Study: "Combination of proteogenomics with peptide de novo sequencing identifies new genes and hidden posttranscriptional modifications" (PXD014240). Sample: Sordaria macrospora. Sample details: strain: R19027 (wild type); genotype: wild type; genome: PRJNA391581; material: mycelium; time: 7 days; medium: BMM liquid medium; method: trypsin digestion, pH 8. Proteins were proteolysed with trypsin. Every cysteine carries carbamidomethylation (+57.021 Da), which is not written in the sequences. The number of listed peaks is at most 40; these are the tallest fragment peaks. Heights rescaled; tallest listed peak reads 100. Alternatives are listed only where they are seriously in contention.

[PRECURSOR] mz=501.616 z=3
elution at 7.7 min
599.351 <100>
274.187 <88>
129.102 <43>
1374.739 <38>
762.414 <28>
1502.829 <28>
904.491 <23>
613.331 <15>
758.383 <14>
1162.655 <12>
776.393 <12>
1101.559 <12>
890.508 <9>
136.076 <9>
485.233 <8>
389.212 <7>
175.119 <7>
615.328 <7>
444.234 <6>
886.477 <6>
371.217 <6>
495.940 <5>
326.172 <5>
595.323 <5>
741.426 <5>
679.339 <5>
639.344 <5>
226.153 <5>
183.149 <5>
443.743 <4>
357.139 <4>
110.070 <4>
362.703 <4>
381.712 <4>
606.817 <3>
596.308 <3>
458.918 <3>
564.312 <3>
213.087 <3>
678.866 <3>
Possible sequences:
1. KPDGSKKYPLDVR, probability 99%
Mods: none | Chemical formula: C67H111N19O20 | Monoisotopic mass: 1501.8253 Da | Share of listed intensity explained: 82% | Protein: Glucose-methanol-choline oxidoreductase N-terminal domain-containing protein (SMACR_05626, A0A8S8ZNN4) | Location: 280-292 | Species: Sordaria macrospora | Precursor neutral mass: 1501.826 Da
Fragment ions: 599.351 is y_5; 274.187 is y_2; 1374.739 is y_12; 762.414 is y_6; 1502.829 is parent; 904.491 is b_8; 613.331 is b_6; 1162.655 is y_10; 890.508 is y_7; 136.076 is immonium Y; 485.233 is b_5; 389.212 is y_3; 175.119 is y_1; 615.328 is b_11++; 444.234 is b_8-NH3++; 886.477 is b_8-H2O; 371.217 is b_7++; 495.940 is parent-NH3+++; 326.172 is internal-PLD; 595.323 is b_6-H2O; 741.426 is b_7; 639.344 is y_11++; 226.153 is b_2; 443.743 is b_8-H2O++; 357.139 is internal-PDGS; 362.703 is b_7-NH3++; 381.712 is y_6++; 606.817 is b_11-NH3++; 596.308 is b_6-NH3; 458.918 is y_12+++; 213.087 is internal-PD; 678.866 is y_12-H2O++